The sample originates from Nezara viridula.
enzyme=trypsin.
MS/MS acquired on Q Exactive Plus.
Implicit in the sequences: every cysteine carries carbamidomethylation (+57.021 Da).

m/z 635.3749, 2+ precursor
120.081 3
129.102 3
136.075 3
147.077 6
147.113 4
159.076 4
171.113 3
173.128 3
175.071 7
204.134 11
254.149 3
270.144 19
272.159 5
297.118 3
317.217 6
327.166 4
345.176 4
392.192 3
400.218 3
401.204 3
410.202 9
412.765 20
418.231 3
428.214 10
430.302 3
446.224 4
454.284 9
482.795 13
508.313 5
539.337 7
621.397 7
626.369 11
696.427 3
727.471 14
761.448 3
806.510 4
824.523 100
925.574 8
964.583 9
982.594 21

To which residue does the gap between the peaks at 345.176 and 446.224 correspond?
With a residue mass of 101.048, threonine (T) matches the gap of 101.048.

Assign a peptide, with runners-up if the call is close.
SSLGTPPSLLLGK, 0.99

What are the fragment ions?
{"y1": 147.113, "y2": 204.134, "y3": 317.217, "y4": 430.302, "y7": 727.471, "y8": 824.523, "y8(2+)": 412.765, "y9": 925.574, "y10": 982.594, "b2": 175.071, "b4": 345.176, "b5": 446.224, "y1-H2O": 129.102, "y8-H2O": 806.510, "y9-H2O(2+)": 454.284, "y10-H2O": 964.583, "y10-H2O(2+)": 482.795, "y11-H2O(2+)": 539.337, "b3-H2O": 270.144, "b4-H2O": 327.166, "b5-H2O": 428.214, "a2": 147.077, "a5": 418.231, "precursor-H2O(2+)": 626.369, "int. GT": 159.076, "int. LG": 171.113, "int. LGT-H2O": 254.149, "int. LGT": 272.159, "int. PPSLL": 508.313, "int. PPSLLL": 621.397}

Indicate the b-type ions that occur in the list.
b2, b4 and b5.

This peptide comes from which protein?
acylaminoacyl-peptidase (NEZAVI_LOCUS8065, A0A9P0MMM0), residues 417 to 429.